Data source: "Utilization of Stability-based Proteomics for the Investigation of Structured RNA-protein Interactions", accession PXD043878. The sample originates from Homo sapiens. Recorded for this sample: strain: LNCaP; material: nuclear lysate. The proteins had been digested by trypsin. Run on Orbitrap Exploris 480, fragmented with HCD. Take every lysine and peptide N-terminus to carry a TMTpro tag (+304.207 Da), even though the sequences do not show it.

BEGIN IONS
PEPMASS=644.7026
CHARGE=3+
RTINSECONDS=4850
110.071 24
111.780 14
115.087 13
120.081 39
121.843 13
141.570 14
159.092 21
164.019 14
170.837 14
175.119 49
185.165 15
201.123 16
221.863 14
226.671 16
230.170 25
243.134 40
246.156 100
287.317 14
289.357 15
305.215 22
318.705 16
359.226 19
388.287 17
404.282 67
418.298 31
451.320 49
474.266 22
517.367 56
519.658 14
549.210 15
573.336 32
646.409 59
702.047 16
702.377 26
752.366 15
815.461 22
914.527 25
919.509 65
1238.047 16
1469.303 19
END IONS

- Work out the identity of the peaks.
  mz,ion
175.12,y1 +R
246.16,y2 +A
474.27,y4 +LD
573.34,y5 +V
702.38,y6 +E
815.46,y7 +L
914.53,y8 +V
404.28,b1 +V
517.37,b2 +I
646.41,b3 +E
919.51,b6 +ASD
243.13,int. IE
305.22,intact tag

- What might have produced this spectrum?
  VIEASDVVLEVLDAR - 0.99

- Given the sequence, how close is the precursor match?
  The computed m/z is 644.7039; the error is therefore -2.1 ppm.

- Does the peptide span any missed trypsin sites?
  The peptide contains none.

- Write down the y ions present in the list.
  y1, y2, y4, y5, y6, y7 and y8.